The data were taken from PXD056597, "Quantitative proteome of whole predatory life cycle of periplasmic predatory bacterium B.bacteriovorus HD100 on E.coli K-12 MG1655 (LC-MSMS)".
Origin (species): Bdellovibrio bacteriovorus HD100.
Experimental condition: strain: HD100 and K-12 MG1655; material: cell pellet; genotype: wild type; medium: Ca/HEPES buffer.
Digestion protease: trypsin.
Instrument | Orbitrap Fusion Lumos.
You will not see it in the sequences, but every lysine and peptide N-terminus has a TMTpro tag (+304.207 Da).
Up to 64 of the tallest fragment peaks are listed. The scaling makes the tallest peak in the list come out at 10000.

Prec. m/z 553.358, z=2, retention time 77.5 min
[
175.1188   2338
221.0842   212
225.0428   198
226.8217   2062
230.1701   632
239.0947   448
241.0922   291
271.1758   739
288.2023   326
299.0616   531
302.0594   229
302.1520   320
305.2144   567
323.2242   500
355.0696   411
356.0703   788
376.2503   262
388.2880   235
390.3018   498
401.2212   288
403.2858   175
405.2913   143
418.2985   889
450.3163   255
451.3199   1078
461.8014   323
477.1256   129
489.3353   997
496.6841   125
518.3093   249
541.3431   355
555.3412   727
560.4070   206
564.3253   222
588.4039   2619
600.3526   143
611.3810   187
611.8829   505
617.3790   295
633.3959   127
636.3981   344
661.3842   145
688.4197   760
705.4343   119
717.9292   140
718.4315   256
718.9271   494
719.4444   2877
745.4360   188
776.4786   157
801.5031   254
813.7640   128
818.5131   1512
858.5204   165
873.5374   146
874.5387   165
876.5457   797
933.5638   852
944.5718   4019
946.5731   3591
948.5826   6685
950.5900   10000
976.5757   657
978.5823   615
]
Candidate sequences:
#1 LAVMVLR	0.99
Mods: only the fixed ones | Molecular formula: C44[13C]7H93N11[15N]2O11S | Calculated monoisotopic mass: 1104.7014 Da | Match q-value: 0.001 | Species: Escherichia coli | Measured neutral mass: 1104.701 Da | Stretches of unproven order: none
Labelled peaks:
mz,ion
175.12,y(1)
271.18,y(2)-NH3
288.20,y(2)
302.15,internal-AVM
305.21,whole tag
390.30,a(1)
401.22,internal-AVMV
418.30,b(1)
489.34,b(2)
518.31,y(4)
560.41,a(3)
588.40,b(3)
600.35,y(5)-NH3
617.38,y(5)
688.42,y(6)
719.44,b(4)
818.51,b(5)